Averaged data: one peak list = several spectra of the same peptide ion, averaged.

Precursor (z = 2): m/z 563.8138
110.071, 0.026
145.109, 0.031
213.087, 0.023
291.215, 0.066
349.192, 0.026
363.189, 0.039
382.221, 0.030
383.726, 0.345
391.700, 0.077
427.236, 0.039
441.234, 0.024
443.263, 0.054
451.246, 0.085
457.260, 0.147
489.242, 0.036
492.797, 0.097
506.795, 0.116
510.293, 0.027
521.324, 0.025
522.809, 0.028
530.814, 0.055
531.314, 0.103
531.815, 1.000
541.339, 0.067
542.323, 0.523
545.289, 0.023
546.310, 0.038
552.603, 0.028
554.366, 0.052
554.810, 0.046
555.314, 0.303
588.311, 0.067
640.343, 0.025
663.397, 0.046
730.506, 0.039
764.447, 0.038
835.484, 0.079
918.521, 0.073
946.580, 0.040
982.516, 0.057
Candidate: [+144.1021]-M[+15.9949]ATVIC[+57.0215]K[+144.1021]
Assignment confidence: very high, 99%
Other possibilities: nothing close
PTMs: an iTRAQ 4-plex tag on the N-terminus, oxidation on M1, carbamidomethylation on C6 and an iTRAQ 4-plex tag on K7
Elemental formula: C42[13C]6H87N11[15N]2O13S2
Intensity explained: 35%
Assigned peaks:
* 145.109 = cleaved tag
* 291.215 = y1+
* 451.246 = y2+
* 531.815 = prec-CH4SO++
* 545.289 = b4-H2O+
* 554.810 = prec-H2O++
* 663.397 = y4+
* 764.447 = y5+
* 835.484 = y6+

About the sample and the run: The sample material stems from Plasmodium falciparum. Dissociation method: HCD.